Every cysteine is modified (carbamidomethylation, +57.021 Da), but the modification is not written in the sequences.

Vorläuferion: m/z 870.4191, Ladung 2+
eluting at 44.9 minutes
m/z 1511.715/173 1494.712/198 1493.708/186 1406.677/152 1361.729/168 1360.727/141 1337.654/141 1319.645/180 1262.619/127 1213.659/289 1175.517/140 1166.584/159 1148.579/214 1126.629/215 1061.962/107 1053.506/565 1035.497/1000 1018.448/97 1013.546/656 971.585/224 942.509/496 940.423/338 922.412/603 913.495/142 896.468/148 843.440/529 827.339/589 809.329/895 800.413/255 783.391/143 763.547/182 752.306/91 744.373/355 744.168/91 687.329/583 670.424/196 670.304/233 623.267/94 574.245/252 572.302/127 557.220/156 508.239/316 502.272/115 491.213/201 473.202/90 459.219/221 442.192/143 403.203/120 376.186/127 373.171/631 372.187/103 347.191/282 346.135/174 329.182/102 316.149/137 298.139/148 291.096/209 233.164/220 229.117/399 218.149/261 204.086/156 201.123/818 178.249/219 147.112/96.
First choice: DISSGNILLDN(deam)DYTAK
P(correct): 90%
Mods: deamidation on N11
Theoretical neutral mass: 1738.8261 Da
Mass error: -1.4 ppm
Explained intensity: 57%
Backbone bonds with an ion: 9 of 15
Residues the ladder does not order: D1-I2, G5-N6, D10-T14
Assignments: 147.112 (y1), 218.149 (y2), 827.339 (y7), 940.423 (y8), 1053.506 (y9), 1166.584 (y10), 1337.654 (y12), 1511.715 (y14), 229.117 (b2), 316.149 (b3), 574.245 (b6), 687.329 (b7), 800.413 (b8), 913.495 (b9), 809.329 (y7-H2O), 922.412 (y8-H2O), 1035.497 (y9-H2O), 1148.579 (y10-H2O), 1262.619 (y11-H2O), 1319.645 (y12-H2O), 1406.677 (y13-H2O), 1493.708 (y14-H2O), 298.139 (b3-H2O), 442.192 (b5-H2O), 557.220 (b6-NH3), 670.304 (b7-NH3), 783.391 (b8-NH3), 896.468 (b9-NH3), 201.123 (a2), 346.135 (int(SSGN)), 372.187 (int(SGNI)), 1494.712 (y14-H2O iso1)

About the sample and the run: Sample from Arabidopsis thaliana. The sample: material: seedlings, MIK2-HA gel band; genotype: 35S::MIK2-HA overexpression; time: 2 weeks; medium: 1/2 MS plates; extract: anti-HA immunoprecipitation, in-gel trypsin digest. The proteins were cleaved with trypsin. Instrument: Orbitrap Fusion Lumos (fragmentation by HCD).